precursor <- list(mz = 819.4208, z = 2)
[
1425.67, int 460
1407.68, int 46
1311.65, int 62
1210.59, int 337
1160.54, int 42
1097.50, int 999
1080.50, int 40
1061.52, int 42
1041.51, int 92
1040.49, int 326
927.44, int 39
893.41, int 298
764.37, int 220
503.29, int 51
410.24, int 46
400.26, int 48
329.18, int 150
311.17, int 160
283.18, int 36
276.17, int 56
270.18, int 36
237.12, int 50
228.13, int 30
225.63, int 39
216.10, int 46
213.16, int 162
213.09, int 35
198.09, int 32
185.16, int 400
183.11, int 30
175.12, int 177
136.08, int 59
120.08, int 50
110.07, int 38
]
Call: VLGGTLGFEC(cam)TNLTR
Posterior probability: 0.99
Calculated mass: 1636.8243 Da | Matched intensity: 87% | Protein match: Glycerol-3-phosphate 2-O-acyltransferase 6 (GPAT6, A0A3Q7I0S2) | Protein positions: 462-476 | Taxon: Solanum lycopersicum
Assigned peaks: 175.12: y1; 276.17: y2; 503.29: y4; 764.37: y6; 893.41: y7; 1040.49: y8; 1097.50: y9; 1210.59: y10; 1311.65: y11; 1425.67: y13; 213.16: b2; 270.18: b3; 1407.68: y13-H2O; 410.24: b5-H2O; 185.16: a2; 198.09: internal TN-H2O; 216.10: internal TN; 228.13: internal NL; 311.17: internal TNL-H2O; 329.18: internal TNL; 120.08: Imm-F

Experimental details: Sample: Solanum lycopersicum. The proteins were cleaved with trypsin. MS/MS acquired on Q Exactive.